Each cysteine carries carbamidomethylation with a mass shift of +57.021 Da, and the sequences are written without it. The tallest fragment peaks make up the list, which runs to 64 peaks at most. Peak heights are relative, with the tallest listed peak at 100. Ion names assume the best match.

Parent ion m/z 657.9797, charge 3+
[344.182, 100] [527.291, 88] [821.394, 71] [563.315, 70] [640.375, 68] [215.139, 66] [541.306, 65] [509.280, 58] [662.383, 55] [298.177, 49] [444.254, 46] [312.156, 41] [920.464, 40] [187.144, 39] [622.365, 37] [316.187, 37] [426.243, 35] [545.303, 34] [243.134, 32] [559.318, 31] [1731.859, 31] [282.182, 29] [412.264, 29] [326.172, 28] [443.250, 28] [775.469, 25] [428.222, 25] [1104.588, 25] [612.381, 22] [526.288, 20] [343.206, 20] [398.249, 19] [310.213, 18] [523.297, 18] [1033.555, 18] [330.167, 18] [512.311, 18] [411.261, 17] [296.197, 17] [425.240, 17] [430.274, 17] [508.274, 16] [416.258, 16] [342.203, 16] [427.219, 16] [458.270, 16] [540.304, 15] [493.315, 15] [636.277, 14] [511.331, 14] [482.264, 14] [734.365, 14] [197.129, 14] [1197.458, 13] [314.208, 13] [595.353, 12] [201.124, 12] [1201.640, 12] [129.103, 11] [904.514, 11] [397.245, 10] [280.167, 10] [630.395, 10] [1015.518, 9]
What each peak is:
197.129  b2-CH4SO
326.172  b3-CH4SO
458.270  y4-H2O
545.303  y5-H2O
563.315  y5
636.277  b5
662.383  y6
775.469  y7
904.514  y8
1197.458  b10
Plausible peptides:
* LM[+15.9949]EM[+15.9949]VSEDTELVSTLSR - very likely
Formula: C80H138N20O33S2 | Cleavages seen: 5 of 16 | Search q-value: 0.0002 | Neutral mass: 1970.917 Da | Order not shown by the fragments: L1-V5, S6-T9, S13-R17

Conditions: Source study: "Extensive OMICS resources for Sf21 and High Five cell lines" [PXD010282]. The study covers Spodoptera frugiperda and Trichoplusia ni. Recorded for this sample: strain: High Five; material: cells; extract: tryptic peptides, high pH reversed-phase prefractionated; method: MaxQuant Andromeda peak list, HCD FTMS. Digestion of the proteins employed trypsin. Fragment m/z values are singly charged equivalents where a charge could be assigned, and as recorded otherwise.